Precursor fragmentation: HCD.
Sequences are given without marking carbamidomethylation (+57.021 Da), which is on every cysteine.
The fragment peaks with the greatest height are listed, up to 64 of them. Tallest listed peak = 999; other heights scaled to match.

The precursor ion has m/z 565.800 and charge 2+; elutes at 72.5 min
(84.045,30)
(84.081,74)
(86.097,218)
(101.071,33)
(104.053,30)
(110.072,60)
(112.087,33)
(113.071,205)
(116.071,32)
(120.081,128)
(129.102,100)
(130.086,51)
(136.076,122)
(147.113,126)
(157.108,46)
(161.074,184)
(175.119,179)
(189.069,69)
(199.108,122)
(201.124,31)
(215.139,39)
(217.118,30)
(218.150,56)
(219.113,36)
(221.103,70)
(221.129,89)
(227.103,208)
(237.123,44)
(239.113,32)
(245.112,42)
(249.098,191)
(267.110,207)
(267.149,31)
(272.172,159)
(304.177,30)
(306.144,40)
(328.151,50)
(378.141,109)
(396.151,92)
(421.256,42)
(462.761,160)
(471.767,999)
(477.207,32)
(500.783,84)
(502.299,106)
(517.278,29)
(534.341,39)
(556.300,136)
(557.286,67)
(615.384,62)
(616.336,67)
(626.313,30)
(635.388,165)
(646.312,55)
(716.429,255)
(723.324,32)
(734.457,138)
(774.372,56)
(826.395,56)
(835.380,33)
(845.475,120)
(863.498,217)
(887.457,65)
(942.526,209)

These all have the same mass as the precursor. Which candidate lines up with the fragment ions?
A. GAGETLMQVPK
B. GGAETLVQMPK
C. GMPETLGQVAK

C

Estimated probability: 99%
Ions assigned: [(84.045, "immonium E-H2O"), (84.081, "immonium K-NH3"), (86.097, "immonium L/I"), (101.071, "immonium Q"), (104.053, "immonium M"), (129.102, "y1-H2O"), (130.086, "y1-NH3"), (147.113, "y1"), (161.074, "a2"), (189.069, "b2"), (199.108, "int PE-CO"), (201.124, "y2-NH3"), (215.139, "int TL"), (218.150, "y2"), (227.103, "int PE"), (328.151, "int PET"), (462.761, "y9-H2O²⁺"), (471.767, "y9²⁺"), (502.299, "y5"), (557.286, "p-NH3²⁺"), (615.384, "y6"), (626.313, "int PETLGQ"), (716.429, "y7"), (845.475, "y8"), (942.526, "y9")]